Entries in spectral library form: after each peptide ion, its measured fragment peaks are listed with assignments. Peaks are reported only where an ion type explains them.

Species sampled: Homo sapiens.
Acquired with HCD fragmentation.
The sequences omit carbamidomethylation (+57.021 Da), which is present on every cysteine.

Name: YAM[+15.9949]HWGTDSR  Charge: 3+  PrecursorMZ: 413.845
<peaks>
136.0759, 100 "immonium Y"
158.0927, 5 "y1-17"
159.0920, 8 "immonium W"
175.1193, 19 "y1"
207.1132, 13 "a2"
245.1255, 3 "y2-17"
262.1513, 54 "y2"
285.1017, 5 "int M[+15.9949]H"
296.1512, 6 "int HW-28"
324.1458, 4 "int HW"
356.1393, 6 "int AM[+15.9949]H"
377.1792, 4 "y3"
420.6915, 3 "y7-18(2+)"
429.6967, 11 "y7(2+)"
478.2240, 5 "y4"
535.2475, 27 "y5"
721.3274, 30 "y6"
858.3862, 13 "y7"
</peaks>
Reliability: near certain, 99%

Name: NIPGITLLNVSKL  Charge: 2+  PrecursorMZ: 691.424
<peaks>
127.0865, 3 "int PG-28"
155.0815, 21 "int PG"
183.1492, 7 "int IP-28"
199.1806, 6 "int LL-28"
200.1392, 100 "a2"
211.1440, 3 "int IP"
216.1339, 9 "int SK"
227.1753, 4 "int LL"
228.1340, 17 "b2"
260.1969, 8 "y2"
268.1655, 12 "int IPG"
347.2279, 7 "y3"
369.2133, 6 "int PGIT"
482.2990, 7 "int PGITL"
560.3405, 11 "y5"
577.8601, 53 "y11(2+)"
595.3813, 6 "int PGITLL"
673.4287, 9 "y6"
709.4267, 6 "b7"
786.5040, 7 "y7"
887.5585, 18 "y8"
1000.6490, 4 "y9"
1057.6600, 12 "y10"
1154.7136, 54 "y11"
</peaks>
Reliability: near certain, 99%